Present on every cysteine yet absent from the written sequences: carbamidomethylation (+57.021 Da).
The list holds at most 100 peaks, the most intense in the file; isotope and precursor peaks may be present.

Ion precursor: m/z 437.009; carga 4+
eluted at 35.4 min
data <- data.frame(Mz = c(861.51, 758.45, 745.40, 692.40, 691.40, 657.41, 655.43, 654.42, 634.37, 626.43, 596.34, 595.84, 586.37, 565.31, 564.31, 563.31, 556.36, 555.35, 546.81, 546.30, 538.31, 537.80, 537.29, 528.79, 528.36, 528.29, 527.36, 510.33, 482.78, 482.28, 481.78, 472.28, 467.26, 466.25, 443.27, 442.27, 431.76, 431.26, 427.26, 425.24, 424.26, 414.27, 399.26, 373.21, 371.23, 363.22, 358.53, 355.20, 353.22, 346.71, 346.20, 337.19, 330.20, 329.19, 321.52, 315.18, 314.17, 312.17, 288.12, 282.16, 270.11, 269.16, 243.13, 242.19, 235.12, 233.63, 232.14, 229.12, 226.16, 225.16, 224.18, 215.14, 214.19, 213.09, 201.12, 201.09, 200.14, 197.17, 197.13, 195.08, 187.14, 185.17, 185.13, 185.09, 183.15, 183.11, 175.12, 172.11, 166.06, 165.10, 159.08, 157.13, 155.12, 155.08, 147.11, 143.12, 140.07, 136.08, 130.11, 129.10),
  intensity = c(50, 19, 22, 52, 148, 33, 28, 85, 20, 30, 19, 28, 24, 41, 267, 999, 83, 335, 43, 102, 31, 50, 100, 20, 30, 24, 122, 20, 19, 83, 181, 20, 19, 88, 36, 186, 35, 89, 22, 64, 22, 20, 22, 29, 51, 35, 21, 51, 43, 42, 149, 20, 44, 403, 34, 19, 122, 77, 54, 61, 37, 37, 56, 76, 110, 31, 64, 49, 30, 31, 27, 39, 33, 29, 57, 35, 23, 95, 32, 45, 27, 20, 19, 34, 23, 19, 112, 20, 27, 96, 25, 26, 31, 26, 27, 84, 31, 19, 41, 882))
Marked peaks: 155.08 is internal PG | 157.13 is internal AI-CO | 159.08 is internal TG | 165.10 is y3++ | 175.12 is y1+ | 185.13 is internal AI | 201.09 is internal EA | 201.12 is internal VE-CO | 214.19 is a2+ | 215.14 is internal LE-CO | 224.18 is b2-H2O+ | 225.16 is b2-NH3+ | 226.16 is internal KP | 229.12 is internal VE | 232.14 is y2+ | 233.63 is y4++ | 235.12 is internal PH | 242.19 is b2+ | 243.13 is internal LE | 270.11 is internal ETG-H2O | 282.16 is y5++ | 288.12 is internal ETG | 312.17 is y3-NH3+ | 314.17 is internal LEA | 315.18 is internal LEA isotope | 321.52 is y9+++ | 329.19 is y3+ | 330.20 is y3+ isotope | 346.20 is y6++ | 346.71 is y6++ isotope | 353.22 is b3-H2O+ | 363.22 is internal KPH | 371.23 is b3+ | 414.27 is a4+ | 424.26 is b4-H2O+ | 425.24 is b4-NH3+ | 427.26 is b12+++ | 431.26 is y8++ | 431.76 is y8++ isotope | 442.27 is b4+ | 443.27 is b4+ isotope | 466.25 is y4+ | 467.26 is y4+ isotope | 481.78 is y9++ | 482.28 is y9++ isotope | 482.78 is y9++ 2nd isotope | 527.36 is a5+ | 528.36 is a5+ isotope | 537.29 is y10-H2O++ | 537.80 is y10-H2O++ isotope | 546.30 is y10++ | 546.81 is y10++ isotope | 555.35 is b5+ | 556.36 is b5+ isotope | 563.31 is y5+ | 564.31 is y5+ isotope | 565.31 is y5+ 2nd isotope | 595.84 is y11++ | 596.34 is y11++ isotope | 654.42 is b6+ | 655.43 is b6+ isotope | 691.40 is y6+ | 692.40 is y6+ isotope | 861.51 is y8+
Candidates, best first:
1) KLEAIVETGIKPHPGR	99%
PTMs: none
Elemental formula: C78H133N23O22
Calculated mass: 1743.9996 Da
Matched intensity: 74%
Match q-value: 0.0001
Source protein: Strongly similar to cd1 nitrite reductase NirS (nirS, Q1Q4F5)
Location: 444-459

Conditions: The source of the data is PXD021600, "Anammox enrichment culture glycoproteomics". Species listed for the study: Candidatus Kuenenia stuttgartensis and Candidatus Brocadia sapporoensis. Sample details: material: enrichment culture biomass. Digestion was done with trypsin. Acquisition: HCD on Q Exactive.